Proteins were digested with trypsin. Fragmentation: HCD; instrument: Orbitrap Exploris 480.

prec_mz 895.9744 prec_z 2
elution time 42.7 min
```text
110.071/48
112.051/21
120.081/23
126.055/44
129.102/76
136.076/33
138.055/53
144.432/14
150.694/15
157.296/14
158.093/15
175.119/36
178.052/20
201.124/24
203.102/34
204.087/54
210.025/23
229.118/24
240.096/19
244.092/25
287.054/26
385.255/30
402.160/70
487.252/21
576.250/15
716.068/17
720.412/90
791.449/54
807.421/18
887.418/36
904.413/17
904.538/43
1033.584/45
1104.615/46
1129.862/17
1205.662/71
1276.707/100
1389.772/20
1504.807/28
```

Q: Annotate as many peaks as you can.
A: 175.119 [y(1) +R], 385.255 [y(3) +PI], 720.412 [y(6) +PTH], 791.449 [y(7) +A], 904.538 [y(8) +L], 1033.584 [y(9) +E], 1104.615 [y(10) +A], 1205.662 [y(11) +T], 1276.707 [y(12) +A], 1389.772 [y(13) +I], 1504.807 [y(14) +D], 402.160 [b(4)], 887.418 [b(9)], 158.093 [y(1)-17], 201.124 [int DI-28], 229.118 [int DI], 244.092 [int QD], 110.071 [immonium H]

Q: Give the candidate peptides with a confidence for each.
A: {"SAQDIATAELAPTHPIR": "99%"}

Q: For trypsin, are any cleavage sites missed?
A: No.